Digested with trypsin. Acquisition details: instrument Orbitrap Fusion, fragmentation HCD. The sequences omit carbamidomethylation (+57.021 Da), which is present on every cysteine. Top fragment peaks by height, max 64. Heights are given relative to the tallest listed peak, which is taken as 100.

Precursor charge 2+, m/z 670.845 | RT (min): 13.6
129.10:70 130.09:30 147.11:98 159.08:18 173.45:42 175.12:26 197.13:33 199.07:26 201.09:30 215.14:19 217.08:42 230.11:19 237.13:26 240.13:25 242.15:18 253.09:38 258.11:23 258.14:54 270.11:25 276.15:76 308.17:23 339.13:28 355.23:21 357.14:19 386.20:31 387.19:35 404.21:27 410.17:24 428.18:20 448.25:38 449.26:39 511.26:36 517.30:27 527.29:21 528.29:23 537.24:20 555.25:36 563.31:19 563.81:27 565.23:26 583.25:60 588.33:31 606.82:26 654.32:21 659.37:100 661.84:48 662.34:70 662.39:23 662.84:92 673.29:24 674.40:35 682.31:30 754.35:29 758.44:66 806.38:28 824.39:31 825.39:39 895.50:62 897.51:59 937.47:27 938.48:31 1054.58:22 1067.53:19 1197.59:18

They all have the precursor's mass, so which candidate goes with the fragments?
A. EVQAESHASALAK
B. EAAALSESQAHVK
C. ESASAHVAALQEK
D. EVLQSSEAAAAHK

Answer: C
The b and y ion matches total 1 for A, 2 for B, 15 for C and 1 for D.

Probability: 99%
Peaks accounted for: y6 at 659.37; y1 at 147.11; precursor-H2O++ M+2 at 662.84; y2 at 276.15; precursor-H2O++ M+1 at 662.34; y1-H2O at 129.10; y7 at 758.44; y8 at 895.50; b6 at 583.25; y2-H2O at 258.14; precursor-H2O++ at 661.84; b2 at 217.08; y8++ at 448.25; a6 at 555.25; y3-NH3 at 387.19; y3-H2O at 386.20; b9 at 824.39; b10 M+1 at 938.48; y5 at 588.33; b7 at 682.31; y1-NH3 at 130.09; b9-H2O at 806.38; y3 at 404.21; y4 at 517.30; b10 at 937.47; internal HV at 237.13; b6-H2O at 565.23; b2-H2O at 199.07; b3-H2O at 270.11; internal AHV at 308.17; internal QE at 258.11; y10++ at 527.29; internal VAAL at 355.23; a7 at 654.32; b5-H2O at 428.18; b4-H2O at 357.14; internal ASA at 230.11; internal SA at 159.08; internal LQ at 242.15